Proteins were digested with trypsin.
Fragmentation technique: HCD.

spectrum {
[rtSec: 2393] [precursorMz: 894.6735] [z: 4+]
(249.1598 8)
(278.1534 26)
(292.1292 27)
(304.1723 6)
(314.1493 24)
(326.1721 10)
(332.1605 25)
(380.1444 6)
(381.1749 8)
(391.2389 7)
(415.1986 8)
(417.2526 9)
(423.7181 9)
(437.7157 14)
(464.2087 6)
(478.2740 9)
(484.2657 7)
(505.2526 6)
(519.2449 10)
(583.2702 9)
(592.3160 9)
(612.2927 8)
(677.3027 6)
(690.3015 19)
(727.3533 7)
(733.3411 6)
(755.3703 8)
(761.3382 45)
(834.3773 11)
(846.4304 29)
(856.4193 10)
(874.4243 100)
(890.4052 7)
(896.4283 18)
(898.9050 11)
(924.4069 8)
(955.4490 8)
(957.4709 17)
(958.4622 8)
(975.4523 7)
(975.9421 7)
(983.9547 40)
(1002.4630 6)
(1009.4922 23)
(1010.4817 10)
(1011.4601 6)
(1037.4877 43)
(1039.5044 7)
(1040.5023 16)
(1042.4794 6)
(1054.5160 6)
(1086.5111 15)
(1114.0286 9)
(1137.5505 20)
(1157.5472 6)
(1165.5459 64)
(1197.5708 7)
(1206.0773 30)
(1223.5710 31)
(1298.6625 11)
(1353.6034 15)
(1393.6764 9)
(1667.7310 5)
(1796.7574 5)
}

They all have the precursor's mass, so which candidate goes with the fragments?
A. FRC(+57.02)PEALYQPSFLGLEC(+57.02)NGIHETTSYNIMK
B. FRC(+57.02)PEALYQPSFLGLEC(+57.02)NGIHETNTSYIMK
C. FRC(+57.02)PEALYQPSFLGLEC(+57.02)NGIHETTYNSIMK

Answer: C
The counts of b and y ions that match are 29 for A, 28 for B and 31 for C.

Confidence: 99%
Explained peaks: y2 at 278.1534, y3 at 391.2389, y4 at 478.2740, y5 at 592.3160, y6 at 755.3703, y7 at 856.4193, y8 at 957.4709, y9 at 1086.5111, y10 at 1223.5710, y10++ at 612.2927, y12 at 1393.6764, y14 at 1667.7310, y14++ at 834.3773, y15++ at 898.9050, y16++ at 955.4490, y17++ at 983.9547, y18++ at 1040.5023, y19++ at 1114.0286, y20++ at 1157.5472, y21++ at 1206.0773, b2 at 304.1723, b3 at 464.2087, b5 at 690.3015, b6 at 761.3382, b6++ at 381.1749, b7 at 874.4243, b7++ at 437.7157, b8 at 1037.4877, b8++ at 519.2449, b9 at 1165.5459, b9++ at 583.2702, y17-NH3++ at 975.4523, y21-NH3++ at 1197.5708, a6 at 733.3411, a7 at 846.4304, a8 at 1009.4922, a9 at 1137.5505, p-NH3++++ at 890.4052, internal YQ at 292.1292, internal PSF-H2O at 314.1493, internal PSF at 332.1605